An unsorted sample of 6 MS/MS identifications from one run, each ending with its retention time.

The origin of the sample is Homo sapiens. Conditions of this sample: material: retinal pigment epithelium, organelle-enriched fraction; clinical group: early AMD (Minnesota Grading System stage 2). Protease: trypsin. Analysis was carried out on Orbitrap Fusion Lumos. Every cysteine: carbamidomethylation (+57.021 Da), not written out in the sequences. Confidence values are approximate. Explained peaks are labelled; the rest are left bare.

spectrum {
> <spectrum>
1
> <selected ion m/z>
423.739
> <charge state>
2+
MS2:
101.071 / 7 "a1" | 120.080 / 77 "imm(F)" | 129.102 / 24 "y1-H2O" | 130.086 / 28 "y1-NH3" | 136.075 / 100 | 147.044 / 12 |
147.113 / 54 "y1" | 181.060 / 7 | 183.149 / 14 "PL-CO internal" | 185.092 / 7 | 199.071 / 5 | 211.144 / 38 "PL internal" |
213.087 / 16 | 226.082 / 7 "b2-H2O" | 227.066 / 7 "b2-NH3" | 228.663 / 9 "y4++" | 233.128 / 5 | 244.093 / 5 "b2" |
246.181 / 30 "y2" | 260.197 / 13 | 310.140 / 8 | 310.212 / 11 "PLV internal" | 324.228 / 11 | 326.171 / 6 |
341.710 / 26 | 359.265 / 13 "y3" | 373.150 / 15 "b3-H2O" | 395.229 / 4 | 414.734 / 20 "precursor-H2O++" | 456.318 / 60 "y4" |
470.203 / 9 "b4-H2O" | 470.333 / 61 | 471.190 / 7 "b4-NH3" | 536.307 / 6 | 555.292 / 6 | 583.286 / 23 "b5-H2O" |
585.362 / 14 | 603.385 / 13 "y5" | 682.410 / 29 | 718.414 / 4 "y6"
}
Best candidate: QDFPLVK, probability 0.99
RT: 53.5 min

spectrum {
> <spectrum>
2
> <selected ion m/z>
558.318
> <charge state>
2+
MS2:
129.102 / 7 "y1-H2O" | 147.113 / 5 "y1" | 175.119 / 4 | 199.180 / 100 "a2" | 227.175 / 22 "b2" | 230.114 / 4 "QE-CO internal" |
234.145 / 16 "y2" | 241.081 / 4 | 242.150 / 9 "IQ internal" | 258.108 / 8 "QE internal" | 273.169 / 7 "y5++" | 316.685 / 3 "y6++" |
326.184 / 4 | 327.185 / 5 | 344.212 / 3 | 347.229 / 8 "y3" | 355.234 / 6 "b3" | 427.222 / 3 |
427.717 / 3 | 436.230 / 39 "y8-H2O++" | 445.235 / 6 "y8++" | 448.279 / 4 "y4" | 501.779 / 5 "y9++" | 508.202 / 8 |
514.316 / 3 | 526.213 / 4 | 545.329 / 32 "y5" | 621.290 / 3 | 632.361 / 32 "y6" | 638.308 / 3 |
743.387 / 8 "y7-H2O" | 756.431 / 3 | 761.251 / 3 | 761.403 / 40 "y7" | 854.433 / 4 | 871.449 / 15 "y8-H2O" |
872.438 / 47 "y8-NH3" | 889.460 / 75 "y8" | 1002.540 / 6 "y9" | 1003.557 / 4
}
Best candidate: LIQESPTLSK, probability 0.99
RT: 34.5 min

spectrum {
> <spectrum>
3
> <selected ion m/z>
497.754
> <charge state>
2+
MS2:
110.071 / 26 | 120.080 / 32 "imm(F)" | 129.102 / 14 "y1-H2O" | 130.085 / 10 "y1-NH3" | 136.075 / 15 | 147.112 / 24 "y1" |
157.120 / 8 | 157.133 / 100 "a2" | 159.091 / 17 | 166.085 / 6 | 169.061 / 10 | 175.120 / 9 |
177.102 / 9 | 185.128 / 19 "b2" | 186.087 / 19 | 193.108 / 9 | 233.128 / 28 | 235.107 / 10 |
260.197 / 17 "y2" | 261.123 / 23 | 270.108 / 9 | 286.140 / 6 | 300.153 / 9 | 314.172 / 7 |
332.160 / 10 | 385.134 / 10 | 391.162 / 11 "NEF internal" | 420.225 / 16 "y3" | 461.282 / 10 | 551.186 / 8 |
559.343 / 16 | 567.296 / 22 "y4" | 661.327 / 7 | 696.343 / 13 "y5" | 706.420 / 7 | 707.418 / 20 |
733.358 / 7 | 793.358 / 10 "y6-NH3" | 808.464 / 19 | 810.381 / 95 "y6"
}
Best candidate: AINEFCLK, probability 0.99
RT: 54.0 min

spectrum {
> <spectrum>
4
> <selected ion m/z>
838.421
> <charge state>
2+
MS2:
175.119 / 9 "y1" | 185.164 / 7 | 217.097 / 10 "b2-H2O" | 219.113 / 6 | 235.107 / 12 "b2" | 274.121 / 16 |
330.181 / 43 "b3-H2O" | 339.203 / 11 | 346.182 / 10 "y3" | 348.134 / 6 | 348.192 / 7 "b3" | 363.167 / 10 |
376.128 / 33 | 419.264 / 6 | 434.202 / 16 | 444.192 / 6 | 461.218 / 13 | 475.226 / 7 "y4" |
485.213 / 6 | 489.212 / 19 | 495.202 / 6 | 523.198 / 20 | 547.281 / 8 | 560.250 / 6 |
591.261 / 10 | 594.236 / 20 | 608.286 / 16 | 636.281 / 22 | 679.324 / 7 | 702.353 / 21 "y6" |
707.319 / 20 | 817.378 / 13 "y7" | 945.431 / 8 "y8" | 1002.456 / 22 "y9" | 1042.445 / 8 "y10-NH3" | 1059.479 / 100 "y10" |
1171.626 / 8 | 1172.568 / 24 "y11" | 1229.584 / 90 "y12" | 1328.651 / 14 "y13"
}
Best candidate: FSLVGIGGQDLNEGNR, probability 0.99
RT: 89.8 min

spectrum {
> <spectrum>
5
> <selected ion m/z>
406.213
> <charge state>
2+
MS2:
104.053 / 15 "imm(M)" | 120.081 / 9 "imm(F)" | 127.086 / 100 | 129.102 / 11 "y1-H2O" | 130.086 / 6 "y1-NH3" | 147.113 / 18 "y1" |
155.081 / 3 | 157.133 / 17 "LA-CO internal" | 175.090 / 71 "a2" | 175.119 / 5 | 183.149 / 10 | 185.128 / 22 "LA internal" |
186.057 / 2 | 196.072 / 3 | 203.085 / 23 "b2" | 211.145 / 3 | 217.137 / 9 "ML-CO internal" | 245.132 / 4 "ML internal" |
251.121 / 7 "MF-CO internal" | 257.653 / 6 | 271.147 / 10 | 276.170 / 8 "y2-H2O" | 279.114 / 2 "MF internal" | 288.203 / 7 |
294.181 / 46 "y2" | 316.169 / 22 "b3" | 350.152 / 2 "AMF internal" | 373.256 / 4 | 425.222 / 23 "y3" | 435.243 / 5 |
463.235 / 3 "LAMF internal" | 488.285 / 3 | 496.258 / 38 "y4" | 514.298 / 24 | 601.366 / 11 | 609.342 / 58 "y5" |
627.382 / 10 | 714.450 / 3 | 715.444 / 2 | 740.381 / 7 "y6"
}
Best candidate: AMLAMFK, probability 0.99
RT: 71.0 min

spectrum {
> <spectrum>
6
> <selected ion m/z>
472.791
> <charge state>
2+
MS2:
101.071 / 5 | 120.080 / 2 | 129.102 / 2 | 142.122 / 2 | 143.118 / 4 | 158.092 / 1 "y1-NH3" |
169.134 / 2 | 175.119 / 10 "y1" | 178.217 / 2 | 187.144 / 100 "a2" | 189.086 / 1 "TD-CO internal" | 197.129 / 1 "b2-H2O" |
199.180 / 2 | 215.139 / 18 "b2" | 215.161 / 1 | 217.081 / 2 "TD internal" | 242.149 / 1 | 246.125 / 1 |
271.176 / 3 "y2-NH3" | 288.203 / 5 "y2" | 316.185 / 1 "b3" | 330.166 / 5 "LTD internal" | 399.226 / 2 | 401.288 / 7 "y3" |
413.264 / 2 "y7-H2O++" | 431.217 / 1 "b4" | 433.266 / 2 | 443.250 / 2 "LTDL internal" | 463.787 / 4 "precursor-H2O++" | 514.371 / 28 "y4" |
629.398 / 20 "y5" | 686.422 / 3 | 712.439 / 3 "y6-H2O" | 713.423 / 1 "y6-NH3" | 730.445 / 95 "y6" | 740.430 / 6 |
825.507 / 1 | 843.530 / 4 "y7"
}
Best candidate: TLTDLLLR, probability 0.99
RT: 97.7 min